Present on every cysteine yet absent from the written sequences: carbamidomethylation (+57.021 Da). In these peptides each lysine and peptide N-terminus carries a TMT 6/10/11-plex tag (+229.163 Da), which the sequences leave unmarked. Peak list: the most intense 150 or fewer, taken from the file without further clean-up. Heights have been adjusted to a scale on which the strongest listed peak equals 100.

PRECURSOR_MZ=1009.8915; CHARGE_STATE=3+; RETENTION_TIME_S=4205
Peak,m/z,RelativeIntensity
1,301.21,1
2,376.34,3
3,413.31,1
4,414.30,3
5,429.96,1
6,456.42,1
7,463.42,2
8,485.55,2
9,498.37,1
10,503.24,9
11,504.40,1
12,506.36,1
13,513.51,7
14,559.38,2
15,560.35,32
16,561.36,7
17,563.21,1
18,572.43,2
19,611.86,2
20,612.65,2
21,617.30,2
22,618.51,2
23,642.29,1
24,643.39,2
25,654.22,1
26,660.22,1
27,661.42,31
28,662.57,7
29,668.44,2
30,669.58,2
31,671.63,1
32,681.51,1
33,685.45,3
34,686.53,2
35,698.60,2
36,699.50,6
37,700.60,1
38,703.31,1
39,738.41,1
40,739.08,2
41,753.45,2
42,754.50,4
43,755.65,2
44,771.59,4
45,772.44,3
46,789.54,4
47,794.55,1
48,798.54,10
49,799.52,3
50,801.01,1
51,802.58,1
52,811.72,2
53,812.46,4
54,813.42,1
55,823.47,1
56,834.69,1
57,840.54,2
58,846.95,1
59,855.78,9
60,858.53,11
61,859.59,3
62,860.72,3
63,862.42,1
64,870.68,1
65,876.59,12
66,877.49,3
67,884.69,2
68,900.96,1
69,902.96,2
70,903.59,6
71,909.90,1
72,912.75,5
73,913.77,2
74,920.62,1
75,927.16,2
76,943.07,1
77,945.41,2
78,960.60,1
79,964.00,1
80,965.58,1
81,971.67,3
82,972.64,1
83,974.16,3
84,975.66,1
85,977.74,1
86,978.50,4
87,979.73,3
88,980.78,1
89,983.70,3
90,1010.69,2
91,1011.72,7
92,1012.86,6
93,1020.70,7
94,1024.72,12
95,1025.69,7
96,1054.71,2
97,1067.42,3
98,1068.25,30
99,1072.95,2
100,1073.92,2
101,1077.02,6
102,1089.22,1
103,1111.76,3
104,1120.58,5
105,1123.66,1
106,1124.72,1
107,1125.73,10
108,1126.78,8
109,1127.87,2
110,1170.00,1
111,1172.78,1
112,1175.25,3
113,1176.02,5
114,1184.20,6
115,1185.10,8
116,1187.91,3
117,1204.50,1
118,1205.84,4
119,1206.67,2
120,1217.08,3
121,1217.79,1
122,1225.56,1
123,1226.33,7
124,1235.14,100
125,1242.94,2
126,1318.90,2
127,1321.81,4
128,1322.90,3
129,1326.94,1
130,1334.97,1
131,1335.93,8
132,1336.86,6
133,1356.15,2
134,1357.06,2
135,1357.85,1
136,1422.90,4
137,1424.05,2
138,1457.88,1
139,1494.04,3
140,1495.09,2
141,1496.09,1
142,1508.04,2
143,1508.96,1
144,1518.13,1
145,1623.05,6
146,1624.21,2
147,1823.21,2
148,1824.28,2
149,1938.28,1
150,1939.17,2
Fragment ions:
376.34 y1
560.35 y3
561.36 y3 iso1
572.43 b4
661.42 y4
662.57 y4 iso1
685.45 b5
686.53 b5 iso1
771.59 y5-H2O
772.44 y5-H2O iso1
789.54 y5
798.54 b6
799.52 b6 iso1
855.78 b16++ or b7
858.53 y6-H2O
876.59 y6
877.49 y6 iso1
912.75 b8
913.77 b8 iso1
971.67 y7-H2O
972.64 y7-H2O iso1
1125.73 b10
1126.78 b10 iso1
1175.25 b22-H2O++
1184.20 b22++
1235.14 b23++
1335.93 b12
1336.86 b12 iso1
1422.90 b13
1424.05 b13 iso1
1494.04 b14
1495.09 b14 iso1
1623.05 b15
1624.21 b15 iso1
1823.21 b17
1824.28 b17 iso1
Best match: VAGDLLGGVNPISAESLDTLSQTPSK
Posterior probability: 0.99
Not ruled out: n/a
Monoisotopic mass: 3026.6541 Da
Mass error: -0.5 ppm
Matched intensity: 52%
Protein's organism: Pelagomonas calceolata
Precursor neutral mass: 3026.653 Da
Order taken from the database: V1-D4, V9-N10, P11-I12, S16-L17, D18-L20, P24-S25

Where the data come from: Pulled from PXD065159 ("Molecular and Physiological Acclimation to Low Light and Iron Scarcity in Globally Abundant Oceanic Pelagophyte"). The sample comes from Pelagomonas calceolata. Conditions of this sample: strain: CCMP1756; material: cells; medium: Aquil synthetic seawater; mixed conditions: iron replete, deplete and resupply at high and low light, day and night, plus pooled reference; fraction: 3. Digestion of the proteins employed trypsin. Acquisition: CID on LTQ Orbitrap Velos. Fragment tolerance: 0.5 m/z.